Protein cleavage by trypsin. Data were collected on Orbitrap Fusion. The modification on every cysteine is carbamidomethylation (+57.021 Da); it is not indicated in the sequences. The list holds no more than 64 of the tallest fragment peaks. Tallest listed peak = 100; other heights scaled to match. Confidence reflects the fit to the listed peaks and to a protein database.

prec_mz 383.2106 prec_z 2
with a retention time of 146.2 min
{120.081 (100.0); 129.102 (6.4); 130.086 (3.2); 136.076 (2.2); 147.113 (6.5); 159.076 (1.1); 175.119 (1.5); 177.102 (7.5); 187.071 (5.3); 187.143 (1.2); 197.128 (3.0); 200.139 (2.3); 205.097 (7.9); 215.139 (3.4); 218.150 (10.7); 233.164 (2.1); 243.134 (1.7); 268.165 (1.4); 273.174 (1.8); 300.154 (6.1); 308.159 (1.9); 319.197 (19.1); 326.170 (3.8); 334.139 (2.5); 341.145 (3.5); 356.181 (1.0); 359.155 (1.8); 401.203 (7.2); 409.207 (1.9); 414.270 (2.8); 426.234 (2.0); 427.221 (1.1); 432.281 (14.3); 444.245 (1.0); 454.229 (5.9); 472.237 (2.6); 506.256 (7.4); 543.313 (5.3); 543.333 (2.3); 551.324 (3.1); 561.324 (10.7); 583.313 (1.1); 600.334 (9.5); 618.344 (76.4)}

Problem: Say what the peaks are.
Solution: y(1) +K = 147.113; y(2) +A = 218.150; y(3) +T = 319.197; y(4) +L = 432.281; y(5) +E = 561.324; y(6) +G = 618.344; b(2) +FG = 205.097; b(3) +E = 334.139; y(1)-H2O = 129.102; y(1)-NH3 = 130.086; y(2)-H2O = 200.139; y(4)-H2O = 414.270; y(5)-H2O = 543.313; y(6)-H2O = 600.334; a(2) = 177.102; GE-CO internal = 159.076; GE internal = 187.071; LT-CO internal = 187.143; LT-H2O internal = 197.128; LT internal = 215.139; EL internal = 243.134; GEL internal = 300.154; GELT internal = 401.203; F immonium = 120.081

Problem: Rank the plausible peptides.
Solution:
1. FGELTAK, probability 0.99

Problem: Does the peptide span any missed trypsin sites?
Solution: Count: 0.

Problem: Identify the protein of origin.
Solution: Fumarate hydratase class II (fumC-1, A0A2X0U660), residues 244 to 250 (other genes whose proteins hold it: 1).

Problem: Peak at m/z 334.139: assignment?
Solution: That's b(3) at m/z 334.139, in other words the first 3 residues (FGE), charge 1+.